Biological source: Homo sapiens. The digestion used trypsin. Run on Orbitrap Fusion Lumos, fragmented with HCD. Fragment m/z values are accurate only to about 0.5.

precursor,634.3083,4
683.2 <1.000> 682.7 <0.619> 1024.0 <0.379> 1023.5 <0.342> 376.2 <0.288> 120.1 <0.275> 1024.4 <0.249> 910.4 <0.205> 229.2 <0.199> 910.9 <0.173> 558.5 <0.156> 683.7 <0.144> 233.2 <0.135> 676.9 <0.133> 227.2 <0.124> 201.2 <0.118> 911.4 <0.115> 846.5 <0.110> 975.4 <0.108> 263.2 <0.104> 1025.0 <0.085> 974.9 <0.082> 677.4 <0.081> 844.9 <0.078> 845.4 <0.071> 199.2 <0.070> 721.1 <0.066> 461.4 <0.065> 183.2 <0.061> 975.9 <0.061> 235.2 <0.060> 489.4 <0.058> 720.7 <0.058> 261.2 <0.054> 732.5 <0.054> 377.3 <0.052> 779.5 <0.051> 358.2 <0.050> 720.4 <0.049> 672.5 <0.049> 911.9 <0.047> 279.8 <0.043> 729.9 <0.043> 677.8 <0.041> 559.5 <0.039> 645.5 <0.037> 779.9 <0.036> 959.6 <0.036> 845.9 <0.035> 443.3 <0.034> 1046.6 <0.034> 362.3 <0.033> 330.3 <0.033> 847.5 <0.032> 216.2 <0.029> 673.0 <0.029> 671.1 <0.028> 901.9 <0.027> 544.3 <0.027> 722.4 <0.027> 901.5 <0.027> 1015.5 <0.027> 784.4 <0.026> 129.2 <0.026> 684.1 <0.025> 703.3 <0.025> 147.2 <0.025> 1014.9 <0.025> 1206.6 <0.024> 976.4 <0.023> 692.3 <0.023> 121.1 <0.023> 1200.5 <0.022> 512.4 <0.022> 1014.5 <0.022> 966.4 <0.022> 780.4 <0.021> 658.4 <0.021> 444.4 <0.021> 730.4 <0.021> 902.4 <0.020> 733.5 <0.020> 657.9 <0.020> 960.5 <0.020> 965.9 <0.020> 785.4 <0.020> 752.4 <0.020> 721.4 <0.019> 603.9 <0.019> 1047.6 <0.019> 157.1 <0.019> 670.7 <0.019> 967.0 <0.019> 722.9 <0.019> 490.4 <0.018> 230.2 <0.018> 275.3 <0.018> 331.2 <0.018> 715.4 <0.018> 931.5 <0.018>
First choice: LDFLPEMMVDHC[+57.0215]SLNSSPVSKK [firm]
Chemical formula: C109H176N28O35S3 | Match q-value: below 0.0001 | Observed mass: 2533.204 Da | Stretches of unproven order: L1-D2, M7-V9
Fragment ions:
* 120.1 = imm F
* 129.2 = y1-H2O
* 147.2 = y1
* 201.2 = a2
* 229.2 = b2
* 275.3 = y2
* 279.8 = y5++
* 362.3 = y3
* 376.2 = b3
* 377.3 = b3 iso1
* 443.3 = y4-H2O
* 461.4 = y4
* 489.4 = b4
* 490.4 = b4 iso1
* 558.5 = y5
* 559.5 = y5 iso1
* 645.5 = y6
* 672.5 = y12++
* 682.7 = y18+++
* 715.4 = b6
* 729.9 = y13++
* 732.5 = y7
* 733.5 = y7 iso1
* 846.5 = y8
* 847.5 = y8 iso1
* 910.4 = y16++
* 959.6 = y9
* 960.5 = y9 iso1
* 975.4 = y17++
* 1024.0 = y18++
* 1046.6 = y10
* 1047.6 = y10 iso1
* 1206.6 = y11